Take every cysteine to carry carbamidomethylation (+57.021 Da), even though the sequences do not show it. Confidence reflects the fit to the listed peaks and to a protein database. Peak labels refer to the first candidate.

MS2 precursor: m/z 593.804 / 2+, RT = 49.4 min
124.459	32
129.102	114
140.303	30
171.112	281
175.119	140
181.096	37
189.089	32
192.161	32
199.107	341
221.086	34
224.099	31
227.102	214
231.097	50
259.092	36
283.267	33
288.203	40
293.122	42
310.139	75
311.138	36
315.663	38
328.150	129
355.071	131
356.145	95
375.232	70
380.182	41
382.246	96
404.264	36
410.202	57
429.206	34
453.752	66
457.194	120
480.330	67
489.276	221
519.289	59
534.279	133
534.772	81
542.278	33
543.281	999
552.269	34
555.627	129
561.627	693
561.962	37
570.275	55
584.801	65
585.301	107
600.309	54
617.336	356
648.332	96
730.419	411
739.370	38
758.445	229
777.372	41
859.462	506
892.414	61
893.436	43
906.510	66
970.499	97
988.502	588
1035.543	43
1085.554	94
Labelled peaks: [(175.119, "y1 +R"), (288.203, "y2 +L"), (375.232, "y3 +S"), (489.276, "y4 +N"), (617.336, "y5 +Q"), (730.419, "y6 +L"), (859.462, "y7 +E"), (988.502, "y8 +E"), (1085.554, "y9 +P"), (543.281, "y9^2+"), (199.107, "b2 +TP"), (328.150, "b3 +E"), (457.194, "b4 +E"), (570.275, "b5 +L"), (600.309, "y5-NH3"), (970.499, "y8-H2O"), (534.279, "y9-H2O^2+"), (534.772, "y9-NH3^2+"), (181.096, "b2-H2O"), (310.139, "b3-H2O"), (552.269, "b5-H2O"), (171.112, "a2"), (542.278, "a5"), (584.801, "parent-H2O^2+"), (227.102, "internal-PE"), (231.097, "internal-EE-CO"), (259.092, "internal-EE"), (356.145, "internal-PEE")]
Proposed peptide: TPEELQNSLR
Reliability: 99%
Molecular formula: C49H83N15O19 | Bonds covered: 9 of 9 | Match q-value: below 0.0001 | Measured neutral mass: 1185.593 Da

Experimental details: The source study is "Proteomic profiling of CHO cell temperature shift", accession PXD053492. The origin of the sample is Cricetulus griseus. Proteins were proteolysed with trypsin. Setup: Orbitrap Eclipse, HCD.